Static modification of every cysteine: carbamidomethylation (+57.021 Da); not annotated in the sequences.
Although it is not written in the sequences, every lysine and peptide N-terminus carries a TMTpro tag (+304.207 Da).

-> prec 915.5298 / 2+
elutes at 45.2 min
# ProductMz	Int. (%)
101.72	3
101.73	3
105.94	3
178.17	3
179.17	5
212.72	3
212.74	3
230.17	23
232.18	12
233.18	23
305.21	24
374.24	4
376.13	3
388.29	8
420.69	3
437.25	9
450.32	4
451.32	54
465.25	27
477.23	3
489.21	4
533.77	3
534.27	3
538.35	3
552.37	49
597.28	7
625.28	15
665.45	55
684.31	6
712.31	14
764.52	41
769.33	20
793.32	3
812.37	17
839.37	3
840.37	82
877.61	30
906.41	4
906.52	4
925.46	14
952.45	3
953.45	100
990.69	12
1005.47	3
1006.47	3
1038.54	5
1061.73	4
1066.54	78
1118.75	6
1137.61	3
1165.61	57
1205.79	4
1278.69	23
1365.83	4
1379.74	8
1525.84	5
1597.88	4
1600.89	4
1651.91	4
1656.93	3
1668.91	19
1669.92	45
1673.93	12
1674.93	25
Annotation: y1 +K 451.32, y2 +T 552.37, y3 +L 665.45, y4 +V 764.52, y5 +I 877.61, y6 +I 990.69, y7 +A 1061.73, y8 +G 1118.75, y9 +S 1205.79, b1 +C 465.25, b2 +C 625.28, b3 +S 712.31, b4 +G 769.33, b5 +A 840.37, b6 +I 953.45, b7 +I 1066.54, b8 +V 1165.61, b9 +L 1278.69, b10 +T 1379.74, a1 437.25, a2 597.28, a3 684.31, a5 812.37, a6 925.46, a7 1038.54, a8 1137.61, parent-H2O++ 906.52, internal CSGA 376.13, tag ion 305.21
Top candidate: CCSGAIIVLTK (confident)
Modifications: only the fixed ones
Error: +2.8 ppm
Bonds covered: 10 of 10
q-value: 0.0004
Species: Homo sapiens
Neutral mass: 1829.045 Da

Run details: The sample was sourced from Homo sapiens. Recorded for this sample: material: cells; health: childhood B cell precursor acute lymphoblastic leukemia; extract: soluble protein after heat treatment; fraction: 56. The digest was prepared with trypsin. The instrument in this experiment was Q Exactive HF; ions were fragmented by HCD.